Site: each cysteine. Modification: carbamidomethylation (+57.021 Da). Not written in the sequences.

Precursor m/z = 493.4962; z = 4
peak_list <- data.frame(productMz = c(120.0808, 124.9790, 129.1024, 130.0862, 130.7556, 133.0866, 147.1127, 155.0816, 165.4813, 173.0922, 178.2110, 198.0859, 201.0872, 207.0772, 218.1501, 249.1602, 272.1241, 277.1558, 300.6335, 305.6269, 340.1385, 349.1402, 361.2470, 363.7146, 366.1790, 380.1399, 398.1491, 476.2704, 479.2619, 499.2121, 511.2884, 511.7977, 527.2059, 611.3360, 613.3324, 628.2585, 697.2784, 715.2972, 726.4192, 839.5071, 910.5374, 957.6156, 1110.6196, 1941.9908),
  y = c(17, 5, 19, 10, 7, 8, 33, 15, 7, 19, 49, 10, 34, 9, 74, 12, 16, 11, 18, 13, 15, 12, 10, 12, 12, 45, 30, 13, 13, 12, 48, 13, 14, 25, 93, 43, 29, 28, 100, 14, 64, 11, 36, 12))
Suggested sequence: EMHFTSQAEAILHDLTK
Chance of being right: 0.99
Not ruled out: none close
Modifications: none | Formula: C86H135N23O28S | Theoretical neutral mass: 1969.9568 Da | Mass error: -0.5 ppm | Matched intensity: 69% | Bonds covered: 9 of 16 | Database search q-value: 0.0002 | Observed mass: 1969.956 Da | Order not shown by the fragments: E1-H3, F4-Q7, A8-E9, L15-T16
Peak identities: 147.1127 y1, 361.2470 y3, 476.2704 y4, 613.3324 y5, 726.4192 y6, 363.7146 y6^2, 839.5071 y7, 910.5374 y8, 1110.6196 y10, 398.1491 b3, 129.1024 y1-H2O, 130.0862 y1-NH3, 511.2884 y9-H2O^2, 611.3360 y11-NH3^2, 380.1399 b3-H2O, 527.2059 b4-H2O, 628.2585 b5-H2O, 715.2972 b6-H2O, 173.0922 int AE-CO, 201.0872 int AE, 272.1241 int AEA, 366.1790 int LHD, 479.2619 int ILHD, 120.0808 imm(F)

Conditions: Species listed for the study: Spodoptera frugiperda and Trichoplusia ni. Experimental condition: strain: High Five; material: cells; extract: tryptic peptides, high pH reversed-phase prefractionated; method: MaxQuant Andromeda peak list, HCD FTMS. The digestion used trypsin. Where isotope peaks gave a fragment's charge, it was converted to its singly charged m/z.